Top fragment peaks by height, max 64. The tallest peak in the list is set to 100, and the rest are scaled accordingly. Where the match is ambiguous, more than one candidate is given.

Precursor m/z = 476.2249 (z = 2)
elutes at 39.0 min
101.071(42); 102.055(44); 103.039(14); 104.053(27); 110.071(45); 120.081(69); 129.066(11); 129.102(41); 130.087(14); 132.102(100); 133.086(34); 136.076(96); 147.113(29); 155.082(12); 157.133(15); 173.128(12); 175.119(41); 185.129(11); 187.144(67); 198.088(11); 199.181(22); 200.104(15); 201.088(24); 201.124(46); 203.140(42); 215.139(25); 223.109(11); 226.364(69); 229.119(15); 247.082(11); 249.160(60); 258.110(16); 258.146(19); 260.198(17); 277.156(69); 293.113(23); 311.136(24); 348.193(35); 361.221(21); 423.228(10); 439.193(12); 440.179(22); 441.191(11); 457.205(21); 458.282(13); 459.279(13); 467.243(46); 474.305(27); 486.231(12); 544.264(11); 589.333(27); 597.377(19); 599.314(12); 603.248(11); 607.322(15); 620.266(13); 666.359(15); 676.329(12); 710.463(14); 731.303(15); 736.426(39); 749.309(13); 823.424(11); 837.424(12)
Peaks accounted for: 132.102: y1, 136.076: immonium Y, 102.055: immonium E, 101.071: a1, 203.140: y2, 311.136: b3-NH3, 440.179: b4-NH3, 457.205: b4, 731.303: b6-H2O, 200.104: b2, 749.309: b6, 620.266: b5, 439.193: b4-H2O, 185.129: y2-H2O, 603.248: b5-NH3
Rank 1: QAQEYEAL
ID confidence: near certain
Close rivals: -
Modified residues: none | Monoisotopic mass: 950.4345 Da | Explained intensity: 28% | Bond coverage: 5 of 7 | Source protein: Keratin, type I cytoskeletal 18 (KRT18, P05783) | Location: 359-366 | Observed mass: 950.435 Da | Peptide ends: one end was not made by the enzyme | Stretches of unproven order: Q1-A2, Q3-E4

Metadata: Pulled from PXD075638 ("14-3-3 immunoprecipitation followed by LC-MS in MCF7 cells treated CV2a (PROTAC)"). The analysed material came from Homo sapiens. Conditions of this sample: strain: MCF7; material: cells; extract: pan-14-3-3 immunoprecipitation. Digestion: trypsin. MS2 spectra: HCD, acquired on Orbitrap Exploris 480.